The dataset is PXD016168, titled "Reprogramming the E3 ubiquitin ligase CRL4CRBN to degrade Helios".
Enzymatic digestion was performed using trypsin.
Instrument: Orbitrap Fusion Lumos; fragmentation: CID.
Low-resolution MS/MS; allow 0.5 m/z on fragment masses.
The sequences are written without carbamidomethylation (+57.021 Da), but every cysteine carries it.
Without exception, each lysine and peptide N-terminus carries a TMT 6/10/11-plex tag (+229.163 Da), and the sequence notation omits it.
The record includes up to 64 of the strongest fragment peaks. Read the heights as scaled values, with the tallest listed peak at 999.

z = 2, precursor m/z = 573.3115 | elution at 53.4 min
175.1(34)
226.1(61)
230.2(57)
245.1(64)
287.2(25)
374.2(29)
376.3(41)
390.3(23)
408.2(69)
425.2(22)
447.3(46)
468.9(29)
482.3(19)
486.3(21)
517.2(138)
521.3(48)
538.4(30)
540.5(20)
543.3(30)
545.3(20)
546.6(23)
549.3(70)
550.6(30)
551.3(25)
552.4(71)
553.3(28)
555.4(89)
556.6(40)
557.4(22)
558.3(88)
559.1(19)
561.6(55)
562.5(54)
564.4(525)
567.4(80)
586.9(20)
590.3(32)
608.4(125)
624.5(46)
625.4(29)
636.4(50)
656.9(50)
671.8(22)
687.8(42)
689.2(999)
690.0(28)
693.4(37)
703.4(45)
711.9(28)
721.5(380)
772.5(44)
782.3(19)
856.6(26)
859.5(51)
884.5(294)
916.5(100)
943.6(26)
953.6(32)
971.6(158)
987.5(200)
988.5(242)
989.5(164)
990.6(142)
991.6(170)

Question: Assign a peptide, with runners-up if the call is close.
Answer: GSFSLYSR
Match confidence: almost certain
Other contenders: n/a

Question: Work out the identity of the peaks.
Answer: 564.4 [precursor-H2O²⁺] | 721.5 [b5] | 884.5 [b6] | 971.6 [b7] | 608.4 [b4] | 408.2 [y3-NH3] | 245.1 [y2-NH3] | 859.5 [y7] | 703.4 [b5-H2O] | 772.5 [y6] | 693.4 [a5] | 175.1 [y1] | 590.3 [b4-H2O] | 953.6 [b7-H2O] | 538.4 [y4] | 374.2 [b2] | 943.6 [a7] | 287.2 [b1] | 425.2 [y3]

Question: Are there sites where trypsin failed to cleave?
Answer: Zero missed sites.

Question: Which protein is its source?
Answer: Transcription factor 12 (TCF12, Q99081), residues 115 to 122.

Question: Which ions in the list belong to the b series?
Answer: b1, b2, b4, b5, b6 and b7.

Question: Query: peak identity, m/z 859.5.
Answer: Ion y7 is the peak at m/z 859.5: the last 7 residues (SFSLYSR), charge 1+.